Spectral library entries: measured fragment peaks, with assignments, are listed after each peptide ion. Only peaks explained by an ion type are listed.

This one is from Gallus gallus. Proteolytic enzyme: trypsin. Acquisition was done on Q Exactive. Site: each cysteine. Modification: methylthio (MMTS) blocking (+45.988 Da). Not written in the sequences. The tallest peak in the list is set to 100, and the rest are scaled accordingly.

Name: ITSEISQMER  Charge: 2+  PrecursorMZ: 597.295
102.0555(7%) = imm E
175.1182(22%) = y1
189.0863(11%) = int. TS
197.1289(13%) = b2-H2O
215.1369(29%) = b2
217.0830(16%) = int. SE
284.1619(12%) = b3-H2O
300.1198(8%) = int. TSE-H2O
304.1620(5%) = y2
318.1282(7%) = int. TSE
330.1658(4%) = int. SEI
413.2012(4%) = b4-H2O
435.2023(6%) = y3
563.2632(8%) = y4
650.2933(58%) = y5
763.3775(40%) = y6
892.4202(20%) = y7
961.4421(6%) = y8-H2O
979.4517(100%) = y8
1062.4901(5%) = y9-H2O
1080.4994(44%) = y9
Conf.: 99%